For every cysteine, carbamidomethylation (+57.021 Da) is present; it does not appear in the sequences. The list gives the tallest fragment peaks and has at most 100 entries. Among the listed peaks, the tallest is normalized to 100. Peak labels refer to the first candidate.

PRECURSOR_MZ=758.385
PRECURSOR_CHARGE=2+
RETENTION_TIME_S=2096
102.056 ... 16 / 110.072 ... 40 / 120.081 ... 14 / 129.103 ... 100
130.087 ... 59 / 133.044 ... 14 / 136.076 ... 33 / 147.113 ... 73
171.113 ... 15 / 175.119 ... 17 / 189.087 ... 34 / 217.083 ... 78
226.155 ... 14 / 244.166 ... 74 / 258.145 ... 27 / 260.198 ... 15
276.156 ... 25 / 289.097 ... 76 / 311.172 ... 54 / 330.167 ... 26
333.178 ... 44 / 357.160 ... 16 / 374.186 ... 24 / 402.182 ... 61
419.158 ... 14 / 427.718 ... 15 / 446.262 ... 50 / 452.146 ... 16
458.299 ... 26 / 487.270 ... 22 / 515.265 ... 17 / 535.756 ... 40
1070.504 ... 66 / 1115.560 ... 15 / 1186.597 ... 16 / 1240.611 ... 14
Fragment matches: {"y1": 147.113, "y2": 276.156, "y3": 333.178, "y4": 446.262, "y9": 1115.560, "y10": 1186.597, "b2": 217.083, "b3": 330.167, "b9": 1070.504, "b9^2+": 535.756, "b11": 1240.611, "y1-H2O": 129.103, "y1-NH3": 130.087, "y2-H2O": 258.145, "a2": 189.087, "LG internal": 171.113, "immonium E": 102.056, "immonium H": 110.072, "immonium F": 120.081}
Rank 1: SEIAHRFNDLGEK 0.99
PTMs: none; Chemical formula: C65H102N20O22; Calculated monoisotopic mass: 1514.7478 Da; Intensity explained: 60%; Cleavages seen: 7 of 12; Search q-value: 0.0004; Organism: Equus caballus; Measured neutral mass: 1514.755 Da

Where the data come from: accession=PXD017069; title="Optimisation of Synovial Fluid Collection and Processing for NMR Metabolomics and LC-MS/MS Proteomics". Sampled organism(s): Equus caballus. Conditions of this sample: material: synovial fluid; digestion: Lys-C then trypsin. Digestion: trypsin. Which instrument? Q Exactive.